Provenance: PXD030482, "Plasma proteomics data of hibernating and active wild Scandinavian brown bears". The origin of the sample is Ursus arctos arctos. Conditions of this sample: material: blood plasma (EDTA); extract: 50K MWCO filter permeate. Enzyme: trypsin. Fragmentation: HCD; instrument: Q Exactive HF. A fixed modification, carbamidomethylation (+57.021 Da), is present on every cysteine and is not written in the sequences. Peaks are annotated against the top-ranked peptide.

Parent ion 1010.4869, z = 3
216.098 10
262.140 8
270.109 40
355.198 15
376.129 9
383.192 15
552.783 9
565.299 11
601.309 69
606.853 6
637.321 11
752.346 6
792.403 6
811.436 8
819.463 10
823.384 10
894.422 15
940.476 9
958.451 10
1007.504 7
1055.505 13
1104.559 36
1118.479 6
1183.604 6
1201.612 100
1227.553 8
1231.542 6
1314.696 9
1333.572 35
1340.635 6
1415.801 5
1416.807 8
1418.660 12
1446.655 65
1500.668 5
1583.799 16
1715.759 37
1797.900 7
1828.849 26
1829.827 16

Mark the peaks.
{"262.14": "y2 +DK", "637.32": "y5 +FVE", "752.35": "y6 +D", "823.38": "y7 +A", "894.42": "y8 +A", "1007.50": "y9 +L", "1104.56": "y10 +P", "552.78": "y10++", "1201.61": "y11 +P", "601.31": "y11++", "1314.70": "y12 +L", "1583.80": "y15 +PGD", "792.40": "y15++", "216.10": "b2 +SQ", "376.13": "b3 +C", "1333.57": "b11", "1446.66": "b12 +L", "1715.76": "b15 +PGD", "1828.85": "b16 +L", "1183.60": "y11-H2O", "1418.66": "a12", "270.11": "internal PGD", "383.19": "internal LPGD", "565.30": "internal PPLAAD"}

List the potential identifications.
SQCLSEVERDELPGDLPPLAADFVEDK
Assignment confidence: very strong
Runners-up: nothing close

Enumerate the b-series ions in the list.
b2, b3, b11, b12, b15 and b16.

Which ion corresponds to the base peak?
The peak at m/z 1201.612 is the ion y11, which here means the last 11 residues (PPLAADFVEDK), charge 1+.

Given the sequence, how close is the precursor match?
The computed m/z is 1010.4851; the error is therefore +1.8 ppm.

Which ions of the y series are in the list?
y2, y5, y6, y7, y8, y9, y10, y11, y12 and y15.